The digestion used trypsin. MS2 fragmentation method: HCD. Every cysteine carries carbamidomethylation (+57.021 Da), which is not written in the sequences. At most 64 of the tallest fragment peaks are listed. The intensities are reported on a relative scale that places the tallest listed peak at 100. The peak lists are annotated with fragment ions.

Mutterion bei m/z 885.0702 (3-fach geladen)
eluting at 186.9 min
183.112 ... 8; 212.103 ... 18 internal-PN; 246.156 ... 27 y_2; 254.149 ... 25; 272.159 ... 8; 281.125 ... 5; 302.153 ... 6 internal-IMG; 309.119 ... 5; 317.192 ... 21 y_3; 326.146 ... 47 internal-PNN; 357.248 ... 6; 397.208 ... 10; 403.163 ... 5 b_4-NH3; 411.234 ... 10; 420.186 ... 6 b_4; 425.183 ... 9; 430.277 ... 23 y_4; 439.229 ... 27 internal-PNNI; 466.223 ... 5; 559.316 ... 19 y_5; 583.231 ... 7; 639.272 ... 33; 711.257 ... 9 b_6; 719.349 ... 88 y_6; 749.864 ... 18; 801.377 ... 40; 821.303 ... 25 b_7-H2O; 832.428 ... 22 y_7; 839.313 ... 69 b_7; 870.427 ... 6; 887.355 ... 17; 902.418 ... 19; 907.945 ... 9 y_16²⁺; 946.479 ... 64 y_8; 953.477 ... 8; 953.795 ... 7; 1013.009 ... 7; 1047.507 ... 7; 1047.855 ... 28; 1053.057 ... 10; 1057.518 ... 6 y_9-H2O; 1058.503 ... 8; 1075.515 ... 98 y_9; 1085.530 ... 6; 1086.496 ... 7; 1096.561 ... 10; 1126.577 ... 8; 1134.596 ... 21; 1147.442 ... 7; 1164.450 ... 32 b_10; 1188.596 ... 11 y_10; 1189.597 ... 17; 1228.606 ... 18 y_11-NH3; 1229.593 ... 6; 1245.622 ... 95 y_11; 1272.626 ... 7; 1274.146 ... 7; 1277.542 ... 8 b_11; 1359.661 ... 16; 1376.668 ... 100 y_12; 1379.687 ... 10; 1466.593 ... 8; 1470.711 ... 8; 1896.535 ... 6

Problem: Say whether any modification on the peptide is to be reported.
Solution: No.

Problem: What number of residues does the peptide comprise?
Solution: It has 23 residues.

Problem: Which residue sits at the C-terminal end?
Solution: That is arginine (R).

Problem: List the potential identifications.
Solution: {"FGSQCMQPNNIMGIENICELAAR": 0.99}

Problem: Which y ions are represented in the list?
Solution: y2, y3, y4, y5, y6, y7, y8, y9, y10, y11, y12 and y16.

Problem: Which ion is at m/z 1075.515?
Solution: m/z 1075.515 is labelled y_9, which refers to the last 9 residues (ENICELAAR), charge 1+.

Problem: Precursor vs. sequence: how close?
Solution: Compared with the calculated m/z (885.0712), the error amounts to -1.1 ppm.

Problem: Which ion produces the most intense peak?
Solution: m/z 1376.668, ion y_12, the last 12 residues (MGIENICELAAR), charge 1+.